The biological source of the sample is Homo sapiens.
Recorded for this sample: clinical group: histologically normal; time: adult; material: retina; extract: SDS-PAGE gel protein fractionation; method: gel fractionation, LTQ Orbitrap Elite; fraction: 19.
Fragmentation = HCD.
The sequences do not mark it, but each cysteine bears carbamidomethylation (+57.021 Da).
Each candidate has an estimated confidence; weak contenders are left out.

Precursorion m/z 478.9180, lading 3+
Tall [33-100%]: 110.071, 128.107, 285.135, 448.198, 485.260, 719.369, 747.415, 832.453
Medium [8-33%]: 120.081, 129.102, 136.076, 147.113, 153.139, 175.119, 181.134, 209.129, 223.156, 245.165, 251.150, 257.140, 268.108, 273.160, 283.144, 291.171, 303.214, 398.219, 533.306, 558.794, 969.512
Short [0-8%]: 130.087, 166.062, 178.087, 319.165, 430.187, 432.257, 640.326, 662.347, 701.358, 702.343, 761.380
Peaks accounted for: 175.119 -> y1, 303.214 -> y2, 432.257 -> y3, 533.306 -> y4, 662.347 -> y5, 719.369 -> y6, 832.453 -> y7, 969.512 -> y8, 485.260 -> y8²⁺, 558.794 -> y9²⁺, 640.326 -> y10²⁺, 319.165 -> b2, 701.358 -> y6-H2O, 702.343 -> y6-NH3, 128.107 -> a1, 291.171 -> a2, 223.156 -> int HI-CO, 251.150 -> int HI, 257.140 -> int FH-CO, 285.135 -> int FH, 398.219 -> int FHI, 448.198 -> int YFH, 110.071 -> imm(H), 120.081 -> imm(F), 136.076 -> imm(Y)
Likeliest peptide: (+42.01)-LYFHIGETEKR (prob. 99%)
Precursor error: +1.3 ppm; Backbone bonds with an ion: 10 of 10